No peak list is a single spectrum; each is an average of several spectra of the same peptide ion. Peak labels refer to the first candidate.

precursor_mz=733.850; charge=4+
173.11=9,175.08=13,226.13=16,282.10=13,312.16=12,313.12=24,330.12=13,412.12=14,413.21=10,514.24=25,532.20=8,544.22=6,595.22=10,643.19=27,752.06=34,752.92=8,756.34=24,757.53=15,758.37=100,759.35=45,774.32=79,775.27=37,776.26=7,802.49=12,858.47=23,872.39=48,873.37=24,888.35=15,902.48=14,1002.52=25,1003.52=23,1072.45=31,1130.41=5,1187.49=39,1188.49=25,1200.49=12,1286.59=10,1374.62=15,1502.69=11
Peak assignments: 175.08: y1; 282.10: b3; 514.24: y4; 532.20: b5; 643.19: b6-18 or y5-18; 752.06: y13^2; 756.34: b7-18; 757.53: b7-18 isotope; 758.37: y6; 759.35: y6 isotope; 774.32: b7; 775.27: b7 isotope; 872.39: y7; 1002.52: b9; 1072.45: y9; 1187.49: y10; 1188.49: y10 isotope; 1200.49: b11-18; 1286.59: y11; 1502.69: y13
Peptide candidates:
- GHSYSEIIN(+0.98)ESVIESVDSLNPFMHAR - probable
Formula: C127H194N34O44S | Theoretical neutral mass: 2931.3709 Da | Intensity explained: 70% | Bonds covered: 12 of 25 | Order not fixed by the main ion series: G1-S3, Y4-S5, E6-I7, I8-N9, E10-I13, E14-S15, S18-L19, P21-F22, M23-A25

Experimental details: The sample derives from Zea mays. Fragmentation used: HCD. Fragment masses are of low resolution, good to about 0.5 m/z.